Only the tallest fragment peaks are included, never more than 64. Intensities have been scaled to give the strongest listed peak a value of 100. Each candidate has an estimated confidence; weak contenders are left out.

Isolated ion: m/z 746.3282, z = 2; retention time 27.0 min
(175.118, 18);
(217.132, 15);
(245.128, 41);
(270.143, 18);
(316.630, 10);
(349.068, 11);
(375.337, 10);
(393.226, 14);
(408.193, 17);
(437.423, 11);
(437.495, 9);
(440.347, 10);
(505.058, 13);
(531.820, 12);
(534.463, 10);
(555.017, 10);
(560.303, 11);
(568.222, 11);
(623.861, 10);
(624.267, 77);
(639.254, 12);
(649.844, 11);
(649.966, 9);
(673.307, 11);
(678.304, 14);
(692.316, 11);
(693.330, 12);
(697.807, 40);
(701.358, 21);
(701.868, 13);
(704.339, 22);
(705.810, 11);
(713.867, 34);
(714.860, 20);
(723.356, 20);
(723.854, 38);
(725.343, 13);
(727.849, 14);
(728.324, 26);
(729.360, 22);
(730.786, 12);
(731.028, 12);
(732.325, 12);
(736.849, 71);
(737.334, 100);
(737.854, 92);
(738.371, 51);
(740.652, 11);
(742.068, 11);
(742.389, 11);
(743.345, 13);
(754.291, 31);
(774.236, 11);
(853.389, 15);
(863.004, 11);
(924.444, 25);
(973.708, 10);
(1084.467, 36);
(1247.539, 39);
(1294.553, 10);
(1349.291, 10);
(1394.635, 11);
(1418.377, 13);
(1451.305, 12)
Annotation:
ion	m/z
y1	175.12
a2	217.13
b2	245.13
y3	393.23
b3	408.19
b4	568.22
y10(2+)	624.27
b5	639.25
y11(2+)	697.81
prec-H2O(2+)	737.33
y6	738.37
b6	754.29
y7	853.39
y8	924.44
y9	1084.47
y10	1247.54
Peptide: PFYC[+57.0215]ADC[+57.0215]GKAFR - confident, 99%
Modifications: carbamidomethylation on C4 and carbamidomethylation on C7; Theoretical neutral mass: 1490.6435 Da; Matched intensity: 41%; Backbone bonds with an ion: 8 of 11; Measured neutral mass: 1490.642 Da

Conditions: Conditions of this sample: run type: standard. Fragmentation by HCD. Source: synthetic peptides.